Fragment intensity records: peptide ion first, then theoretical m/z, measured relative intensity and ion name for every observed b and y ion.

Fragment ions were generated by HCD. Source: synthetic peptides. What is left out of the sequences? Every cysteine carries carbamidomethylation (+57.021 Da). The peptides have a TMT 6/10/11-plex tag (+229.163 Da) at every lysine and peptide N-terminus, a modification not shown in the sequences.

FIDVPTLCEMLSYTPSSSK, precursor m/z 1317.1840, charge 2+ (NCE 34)
[376.276 90] [y1]
[377.239 134] [b1]
[463.308 45] [y2]
[490.323 104] [b2]
[550.340 60] [y3]
[605.350 1000] [b3]
[704.418 552] [b4]
[734.425 597] [y5]
[835.472 179] [y6]
[902.518 60] [b6]
[998.536 90] [y7]
[1015.603 75] [b7]
[1085.568 179] [y8]
[1175.633 30] [b8]
[1198.652 45] [y9]
[1304.676 60] [b9]
[1329.692 45] [y10]
[1548.800 45] [b11]
[1618.765 45] [y12]
[1929.950 45] [y15]

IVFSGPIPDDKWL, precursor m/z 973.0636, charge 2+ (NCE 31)
[343.254 1000] [b1]
[442.323 980] [b2]
[501.777 30] [y6(2+)]
[589.391 600] [b3]
[635.356 10] [y9(2+)]
[675.439 850] [y3]
[676.423 580] [b4]
[733.445 350] [b5]
[752.406 10] [y11(2+)]
[790.466 450] [y4]
[801.940 20] [y12(2+)]
[814.477 360] [b11(2+)]
[830.497 50] [b6]
[905.493 30] [y5]
[907.516 340] [b12(2+)]
[943.581 470] [b7]
[1002.546 890] [y6]
[1115.630 30] [y7]
[1155.661 200] [b9]
[1212.683 190] [y8]
[1269.704 280] [y9]
[1270.688 360] [b10]
[1356.736 230] [y10]
[1503.804 200] [y11]
[1602.873 160] [y12]

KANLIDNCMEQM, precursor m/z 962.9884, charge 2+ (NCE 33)
[150.058 120] [y1]
[278.117 170] [y2]
[407.159 30] [y3]
[557.355 1000] [b6(2+)]
[587.428 300] [b1]
[614.377 380] [b7(2+)]
[658.465 90] [b2]
[694.392 730] [b8(2+)]
[759.912 280] [b9(2+)]
[772.508 210] [b3]
[824.434 630] [b10(2+)]
[885.592 240] [b4]
[888.463 210] [b11(2+)]
[998.676 180] [b5]
[1113.703 240] [b6]
[1227.746 120] [b7]
[1518.817 30] [b9]